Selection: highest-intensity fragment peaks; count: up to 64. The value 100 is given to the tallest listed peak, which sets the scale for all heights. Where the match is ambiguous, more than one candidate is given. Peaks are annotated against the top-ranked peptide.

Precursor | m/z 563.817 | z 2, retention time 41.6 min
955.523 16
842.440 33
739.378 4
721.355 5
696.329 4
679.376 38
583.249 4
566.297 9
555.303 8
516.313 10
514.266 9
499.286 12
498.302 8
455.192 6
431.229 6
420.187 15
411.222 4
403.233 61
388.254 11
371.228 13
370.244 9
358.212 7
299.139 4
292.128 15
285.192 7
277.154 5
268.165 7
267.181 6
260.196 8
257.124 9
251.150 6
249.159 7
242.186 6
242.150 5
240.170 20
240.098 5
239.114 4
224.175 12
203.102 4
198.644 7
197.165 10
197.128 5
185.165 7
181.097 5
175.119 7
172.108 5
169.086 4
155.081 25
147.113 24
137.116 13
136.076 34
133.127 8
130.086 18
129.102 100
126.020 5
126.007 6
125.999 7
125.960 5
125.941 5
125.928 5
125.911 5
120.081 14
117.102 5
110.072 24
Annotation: 129.102 is y1-H2O | 130.086 is y1-NH3 | 136.076 is Y immonium | 147.113 is y1 | 172.108 is b1 | 242.186 is y2-H2O | 260.196 is y2 | 267.181 is b2-H2O | 268.165 is b2-NH3 | 285.192 is b2 | 370.244 is y3-H2O | 371.228 is y3-NH3 | 388.254 is y3 | 420.187 is internal YQQ | 431.229 is b3-NH3 | 455.192 is internal YYQ | 498.302 is y4-H2O | 499.286 is y4-NH3 | 516.313 is y4 | 555.303 is prec-NH3 2+ | 583.249 is internal YYQQ | 679.376 is y5 | 739.378 is b5 | 842.440 is y6 | 955.523 is y7
Likeliest peptide: (+43.01)-KLYYQQLK
P(correct): 0.99
Mods: carbamylation on the N-terminus
Chemical formula: C53H83N13O14
Explained intensity: 53%
Protein match: Ubiquitin carboxyl-terminal hydrolase 7 (USP7, Q93009)
Protein positions: 875-882

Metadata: Taxon: Homo sapiens. The sample: strain: DG75; material: Burkitt lymphoma cells; extract: phosphotyrosine enrichment; method: Q Exactive LC-MS/MS. enzyme=trypsin. Fragmentation technique: HCD.